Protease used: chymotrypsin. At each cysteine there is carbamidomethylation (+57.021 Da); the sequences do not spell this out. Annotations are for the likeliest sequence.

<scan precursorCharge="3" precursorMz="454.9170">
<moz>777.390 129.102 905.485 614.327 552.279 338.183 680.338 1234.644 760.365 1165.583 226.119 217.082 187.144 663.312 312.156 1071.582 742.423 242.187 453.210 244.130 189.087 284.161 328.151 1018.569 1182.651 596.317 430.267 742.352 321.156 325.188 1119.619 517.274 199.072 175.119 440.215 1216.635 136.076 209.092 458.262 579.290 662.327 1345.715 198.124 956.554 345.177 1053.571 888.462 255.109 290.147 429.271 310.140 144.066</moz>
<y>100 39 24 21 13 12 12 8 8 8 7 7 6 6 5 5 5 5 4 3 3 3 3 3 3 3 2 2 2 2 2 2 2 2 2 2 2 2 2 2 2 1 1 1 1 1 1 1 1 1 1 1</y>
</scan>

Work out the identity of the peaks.
136.076  immonium Y
189.087  internal-DT-CO
199.072  internal-DT-H2O
217.082  internal-DT
226.119  b2-H2O
242.187  internal-IK
244.130  b2
321.156  y2-NH3
325.188  internal-PQV
328.151  b3-NH3
338.183  y2
345.177  b3
430.267  a4
440.215  internal-PQVD
453.210  y3
458.262  b4
552.279  y4
596.317  internal-PQVDR
662.327  y5-H2O
663.312  y5-NH3
680.338  y5
760.365  y6-NH3
777.390  y6
888.462  y7-NH3
905.485  y7
1018.569  y8
1119.619  y9
1216.635  y10-H2O
1234.644  y10

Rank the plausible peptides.
1. KDTIKPQVDRY [almost certain]

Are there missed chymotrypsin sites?
None were missed.